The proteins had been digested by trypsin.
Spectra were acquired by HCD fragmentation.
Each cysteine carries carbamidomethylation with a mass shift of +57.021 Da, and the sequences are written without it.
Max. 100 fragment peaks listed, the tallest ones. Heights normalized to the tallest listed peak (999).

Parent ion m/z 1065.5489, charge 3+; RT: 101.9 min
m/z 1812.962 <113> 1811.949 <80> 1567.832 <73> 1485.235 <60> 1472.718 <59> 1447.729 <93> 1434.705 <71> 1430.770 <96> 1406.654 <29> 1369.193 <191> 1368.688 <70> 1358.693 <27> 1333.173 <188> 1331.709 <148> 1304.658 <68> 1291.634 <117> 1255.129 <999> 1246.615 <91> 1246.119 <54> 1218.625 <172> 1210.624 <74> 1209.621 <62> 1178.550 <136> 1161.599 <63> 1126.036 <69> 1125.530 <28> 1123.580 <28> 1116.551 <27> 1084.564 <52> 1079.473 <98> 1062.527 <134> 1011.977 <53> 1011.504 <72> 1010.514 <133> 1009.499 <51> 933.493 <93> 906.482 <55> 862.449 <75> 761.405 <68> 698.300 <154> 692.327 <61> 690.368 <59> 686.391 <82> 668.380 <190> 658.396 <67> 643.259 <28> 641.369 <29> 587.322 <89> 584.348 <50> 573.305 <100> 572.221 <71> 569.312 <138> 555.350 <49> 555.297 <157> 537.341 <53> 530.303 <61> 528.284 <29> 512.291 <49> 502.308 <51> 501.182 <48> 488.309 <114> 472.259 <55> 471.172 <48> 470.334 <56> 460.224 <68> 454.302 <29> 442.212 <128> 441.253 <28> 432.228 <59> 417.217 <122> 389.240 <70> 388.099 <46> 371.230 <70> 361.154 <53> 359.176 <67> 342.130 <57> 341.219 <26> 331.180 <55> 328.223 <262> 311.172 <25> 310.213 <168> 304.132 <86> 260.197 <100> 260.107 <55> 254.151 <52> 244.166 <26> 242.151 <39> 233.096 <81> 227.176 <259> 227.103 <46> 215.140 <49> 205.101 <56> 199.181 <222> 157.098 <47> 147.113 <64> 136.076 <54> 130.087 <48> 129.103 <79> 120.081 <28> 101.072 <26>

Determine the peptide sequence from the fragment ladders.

With m/z 1065.5489 and charge 3+, the precursor has a neutral mass of 3193.625 Da.

Beginning at water plus a proton (19.018), read the y ions from the C-terminus:
y1 147.113: +128.095 = K
y2 260.197: +113.084 = L/I
y3 389.240: +129.043 = E
y4 488.309: +99.069 = V
y6 690.368: +202.059 = possibly A + M, or D + S
y7 761.405: +71.037 = A
y8 862.449: +101.044 = T
y9 933.493: +71.044 = A
y10 1062.527: +129.034 = E
y11 1161.599: +99.072 = V
y12 1218.625: +57.026 = G
y13 1331.709: +113.084 = L/I
y14 1430.770: +99.061 = V
y15 1567.832: +137.062 = H
y17 1811.949: +244.117 = possibly F + P, or L/I + M
From the final y ion to the full peptide (MH+): 1382.68 = a gap of unknown composition

b series from the N-terminal end, starting value H+ (1.007):
b2 227.176: +226.169 = a gap consistent with L/I + L/I
b3 328.223: +101.047 = T
b5 530.303: +202.080 = possibly A + M, or T + T
b6 587.322: +57.019 = G
b7 686.391: +99.069 = V

From b 686.391, y 1811.949 and the neutral mass: 697.30 = a gap of unknown composition

From these steps alone: <gap 226.169>T<gap 202.080>GV<gap 697.30><gap 244.117>HVLGVEATA<gap 202.059>VELK. L is written for L/I.

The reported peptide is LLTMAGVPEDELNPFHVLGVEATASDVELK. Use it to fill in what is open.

Gap 226.169 -> LL (226.168)
Gap 202.080 -> MA (202.078)
Gap 697.30 -> PEDELN (697.292)
Gap 244.117 -> PF (244.121)
Gap 202.059 -> SD (202.059)
Calculated mass 3193.622 Da; observed 3193.625 Da.

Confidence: 0.99
Assigned peaks: immonium F (120.08), y(1)-H2O (129.10), y(1)-NH3 (130.09), y(1) (147.11), internal GV (157.10), a(2) (199.18), internal TM-CO (205.10), internal LT (215.14), internal PE (227.10), b(2) (227.18), internal TM (233.10), internal GVP (254.15), internal MAG (260.11), y(2) (260.20), internal TMA (304.13), b(3)-H2O (310.21), b(3) (328.22), internal PED (342.13), internal MAGV (359.18), internal TMAG (361.15), y(3)-H2O (371.23), y(3) (389.24), internal LTMA (417.22), b(4)-H2O (441.25), internal PEDE (471.17), internal LNPF (472.26), y(4) (488.31), a(5) (502.31), b(5)-H2O (512.29), b(5) (530.30), b(6)-H2O (569.31), b(6) (587.32), a(7) (658.40), b(7)-H2O (668.38), b(7) (686.39), y(6) (690.37), internal PEDELN (698.30), y(7) (761.41), y(8) (862.45), y(17) 2+ (906.48), y(9) (933.49), b(10)-H2O (1009.50), y(10) (1062.53), y(20) 2+ (1084.56), y(11) (1161.60), y(12) (1218.63), y(23)-H2O 2+ (1246.12), y(23)-NH3 2+ (1246.62), y(23) 2+ (1255.13), y(24) 2+ (1304.66), y(13) (1331.71), y(25) 2+ (1333.17), y(26) 2+ (1368.69), y(26) 2+ 13C (1369.19), y(14) (1430.77), y(15) (1567.83), y(17) (1811.95), y(17) 13C (1812.96)